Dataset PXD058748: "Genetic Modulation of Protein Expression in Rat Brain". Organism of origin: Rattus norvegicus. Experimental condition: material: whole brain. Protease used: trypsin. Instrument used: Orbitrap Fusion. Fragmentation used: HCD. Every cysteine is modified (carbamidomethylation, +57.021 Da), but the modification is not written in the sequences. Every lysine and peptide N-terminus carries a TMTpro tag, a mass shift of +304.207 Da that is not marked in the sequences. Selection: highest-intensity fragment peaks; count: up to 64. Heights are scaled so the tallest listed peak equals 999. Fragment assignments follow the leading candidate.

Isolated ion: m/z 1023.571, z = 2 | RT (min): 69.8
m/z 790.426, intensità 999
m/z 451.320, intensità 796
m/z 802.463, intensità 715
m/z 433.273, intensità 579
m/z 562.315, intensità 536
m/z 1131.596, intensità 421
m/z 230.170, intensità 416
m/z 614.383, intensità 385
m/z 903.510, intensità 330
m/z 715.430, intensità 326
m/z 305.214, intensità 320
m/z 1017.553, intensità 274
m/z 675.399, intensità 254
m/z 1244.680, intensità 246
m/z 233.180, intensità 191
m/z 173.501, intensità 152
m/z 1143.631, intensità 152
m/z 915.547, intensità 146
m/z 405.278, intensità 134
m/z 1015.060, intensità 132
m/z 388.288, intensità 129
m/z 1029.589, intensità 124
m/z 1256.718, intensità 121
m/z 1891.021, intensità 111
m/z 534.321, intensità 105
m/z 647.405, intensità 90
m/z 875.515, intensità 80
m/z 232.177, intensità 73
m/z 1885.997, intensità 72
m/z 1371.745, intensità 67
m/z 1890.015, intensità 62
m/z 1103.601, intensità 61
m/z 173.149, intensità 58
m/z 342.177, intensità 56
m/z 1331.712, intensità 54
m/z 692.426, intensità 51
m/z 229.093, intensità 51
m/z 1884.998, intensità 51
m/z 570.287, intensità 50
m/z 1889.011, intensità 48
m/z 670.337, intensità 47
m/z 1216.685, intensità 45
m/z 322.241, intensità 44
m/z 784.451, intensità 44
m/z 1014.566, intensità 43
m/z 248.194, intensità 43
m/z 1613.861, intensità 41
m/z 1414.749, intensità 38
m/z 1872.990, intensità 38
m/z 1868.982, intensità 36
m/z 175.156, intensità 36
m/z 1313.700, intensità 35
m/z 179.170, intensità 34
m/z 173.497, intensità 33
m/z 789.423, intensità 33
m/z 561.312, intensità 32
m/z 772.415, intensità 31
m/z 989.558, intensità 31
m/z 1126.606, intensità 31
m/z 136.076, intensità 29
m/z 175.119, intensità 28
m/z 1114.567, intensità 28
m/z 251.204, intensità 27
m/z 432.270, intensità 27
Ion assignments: imm Y = 136.076, internal NN = 229.093, whole tag = 305.214, internal INN = 342.177, a1 = 405.278, b1 = 433.273, y1 = 451.320, a2 = 534.321, b2 = 562.315, y2 = 614.383, a3 = 647.405, b3 = 675.399, y3 = 715.430, b4-H2O = 772.415, y4-H2O = 784.451, b4 = 790.426, y4 = 802.463, a5 = 875.515, b5 = 903.510, y5 = 915.547, a6 = 989.558, precursor-H2O++ = 1014.566, precursor-NH3++ = 1015.060, b6 = 1017.553, y6 = 1029.589, a7 = 1103.601, b7-NH3 = 1114.567, y7-NH3 = 1126.606, b7 = 1131.596, y7 = 1143.631, a8 = 1216.685, b8 = 1244.680, y8 = 1256.718, b9-H2O = 1313.700, b9 = 1331.712, y9 = 1371.745, b10-H2O = 1414.749, y11 = 1613.861
First choice: QELDINNISTYK
Certainty: 99%
Theoretical neutral mass: 2045.1290 Da
Taxon: Rattus norvegicus
Observed mass: 2045.127 Da
Stretches of unproven order: none